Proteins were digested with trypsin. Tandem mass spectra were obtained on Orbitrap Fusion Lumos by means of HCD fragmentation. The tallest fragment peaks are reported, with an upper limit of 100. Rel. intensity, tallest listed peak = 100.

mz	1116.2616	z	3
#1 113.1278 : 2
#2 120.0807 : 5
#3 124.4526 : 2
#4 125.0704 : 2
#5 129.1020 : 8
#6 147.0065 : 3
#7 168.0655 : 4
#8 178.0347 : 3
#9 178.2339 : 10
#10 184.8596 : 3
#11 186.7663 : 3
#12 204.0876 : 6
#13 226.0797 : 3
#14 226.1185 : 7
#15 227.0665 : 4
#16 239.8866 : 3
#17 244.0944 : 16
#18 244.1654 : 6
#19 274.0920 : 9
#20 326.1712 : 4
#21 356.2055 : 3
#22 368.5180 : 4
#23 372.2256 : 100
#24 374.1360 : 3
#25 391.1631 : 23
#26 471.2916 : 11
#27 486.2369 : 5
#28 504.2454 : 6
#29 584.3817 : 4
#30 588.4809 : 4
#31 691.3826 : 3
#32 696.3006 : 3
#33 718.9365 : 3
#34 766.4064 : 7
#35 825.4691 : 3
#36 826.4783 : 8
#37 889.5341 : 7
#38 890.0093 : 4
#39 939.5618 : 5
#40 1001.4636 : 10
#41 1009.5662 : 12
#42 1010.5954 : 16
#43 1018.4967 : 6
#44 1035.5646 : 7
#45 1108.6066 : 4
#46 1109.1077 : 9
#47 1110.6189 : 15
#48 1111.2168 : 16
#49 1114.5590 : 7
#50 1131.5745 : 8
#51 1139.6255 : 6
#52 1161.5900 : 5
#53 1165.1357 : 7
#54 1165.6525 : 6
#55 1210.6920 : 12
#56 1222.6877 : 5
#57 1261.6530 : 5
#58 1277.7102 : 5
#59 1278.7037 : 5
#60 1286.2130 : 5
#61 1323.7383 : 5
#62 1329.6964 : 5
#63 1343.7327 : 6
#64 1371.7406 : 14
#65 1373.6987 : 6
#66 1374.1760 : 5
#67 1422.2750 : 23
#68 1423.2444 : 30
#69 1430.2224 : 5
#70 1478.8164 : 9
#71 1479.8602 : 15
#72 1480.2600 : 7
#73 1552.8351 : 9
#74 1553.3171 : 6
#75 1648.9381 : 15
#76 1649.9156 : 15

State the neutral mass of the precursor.
Evaluating 3 × (m/z − 1.00728) gives 3345.763 Da.

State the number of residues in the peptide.
Number of residues: 29.

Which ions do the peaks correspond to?
120.0807	Imm-F
129.1020	y_1-H2O
226.0797	b_2-H2O
226.1185	PQ internal
227.0665	b_2-NH3
244.0944	b_2
326.1712	PEV internal
372.2256	y_3
374.1360	b_3-NH3
391.1631	b_3
471.2916	y_4
486.2369	b_4-H2O
504.2454	b_4
584.3817	y_5
826.4783	y_7
939.5618	y_8
1001.4636	b_9-NH3
1010.5954	y_9
1018.4967	b_9
1108.6066	y_19 2+
1109.1077	y_19 2+ isotope
1114.5590	b_10-NH3
1131.5745	b_10
1139.6255	y_10
1165.1357	y_20 2+
1210.6920	y_11
1323.7383	y_12
1371.7406	y_24 2+
1373.6987	b_24-NH3 2+
1422.2750	y_25 2+
1430.2224	b_25-NH3 2+
1478.8164	y_26 2+
1648.9381	y_15

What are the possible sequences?
QDFLTGDQLLFEYKPEVIAEALNQLVPQK
Assignment confidence: 99%

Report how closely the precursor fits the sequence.
The calculated m/z is 1116.2572, so the error is +4.0 ppm.

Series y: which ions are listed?
y3, y4, y5, y7, y8, y9, y10, y11, y12, y15, y19, y20, y24, y25 and y26.

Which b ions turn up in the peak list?
b2, b3, b4, b9 and b10.

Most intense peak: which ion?
m/z 372.2256 is labelled y_3, which refers to the last 3 residues (PQK), charge 1+.